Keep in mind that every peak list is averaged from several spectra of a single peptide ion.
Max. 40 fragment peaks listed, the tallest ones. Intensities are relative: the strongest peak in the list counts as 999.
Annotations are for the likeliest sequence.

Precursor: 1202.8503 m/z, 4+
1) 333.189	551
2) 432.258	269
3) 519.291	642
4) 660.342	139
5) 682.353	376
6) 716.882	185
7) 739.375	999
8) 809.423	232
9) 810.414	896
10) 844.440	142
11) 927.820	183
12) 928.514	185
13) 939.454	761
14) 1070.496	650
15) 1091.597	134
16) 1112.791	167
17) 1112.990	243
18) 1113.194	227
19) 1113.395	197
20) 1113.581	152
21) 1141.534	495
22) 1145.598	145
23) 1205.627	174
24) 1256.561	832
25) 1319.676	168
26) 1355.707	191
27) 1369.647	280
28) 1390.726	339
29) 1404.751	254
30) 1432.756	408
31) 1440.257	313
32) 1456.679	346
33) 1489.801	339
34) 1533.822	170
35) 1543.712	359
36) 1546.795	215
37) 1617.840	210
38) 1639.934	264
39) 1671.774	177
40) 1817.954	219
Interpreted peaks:
333.189 y3+
432.258 y4+
519.291 y5+
682.353 y6+
739.375 y7+
810.414 y8+
939.454 y9+
1070.496 y10+
1141.534 y11+
1256.561 y12+
1369.647 y13+
1456.679 y14+
1543.712 y15+
1671.774 y16+
1091.597 b10+
1205.627 b11+
1319.676 b12+
660.342 b12++
1432.756 b13+
716.882 b13++
1546.795 b14+
1617.840 b15+
809.423 b15++
1817.954 b17+
1355.707 b25++
927.820 b26+++
1404.751 a13+
Match: SVVQTVRSSFNNINASISSIN[+0.9840]AYKQAVVSAQSSLDAMEAGYSVGTR - 0.90
Elemental formula: C204H331N59O73S
Calculated mass: 4807.3723 Da
Share of listed intensity explained: 78%
Species: Escherichia coli
Order taken from the database: S1-F10, S16-I17, S18-Q25, V27-A30, G44-R46

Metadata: The sample material stems from Escherichia coli. Method used for fragmentation: HCD.